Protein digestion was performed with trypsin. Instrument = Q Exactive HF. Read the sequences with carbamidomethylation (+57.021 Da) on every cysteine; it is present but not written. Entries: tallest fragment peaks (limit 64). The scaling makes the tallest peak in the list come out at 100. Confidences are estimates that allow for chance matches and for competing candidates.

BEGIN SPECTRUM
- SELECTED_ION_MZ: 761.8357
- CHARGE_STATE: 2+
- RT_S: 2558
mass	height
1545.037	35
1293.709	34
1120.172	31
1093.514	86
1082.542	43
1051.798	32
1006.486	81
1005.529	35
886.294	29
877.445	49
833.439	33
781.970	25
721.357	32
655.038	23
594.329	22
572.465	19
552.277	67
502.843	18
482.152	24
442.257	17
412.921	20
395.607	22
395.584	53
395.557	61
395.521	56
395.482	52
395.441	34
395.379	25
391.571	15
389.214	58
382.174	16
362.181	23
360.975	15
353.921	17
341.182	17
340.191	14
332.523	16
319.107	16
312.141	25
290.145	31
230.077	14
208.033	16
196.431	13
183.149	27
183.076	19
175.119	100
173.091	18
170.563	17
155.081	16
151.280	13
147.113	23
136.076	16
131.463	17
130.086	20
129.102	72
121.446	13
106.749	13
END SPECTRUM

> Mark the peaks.
136.08  imm. Y
173.09  a2
175.12  y1
183.08  b2-H2O
290.15  y2
389.21  y3
552.28  y4
877.45  y7
1006.49  y8
1093.51  y9

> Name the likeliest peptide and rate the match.
* EADNSEDPLYVDR, probability 99%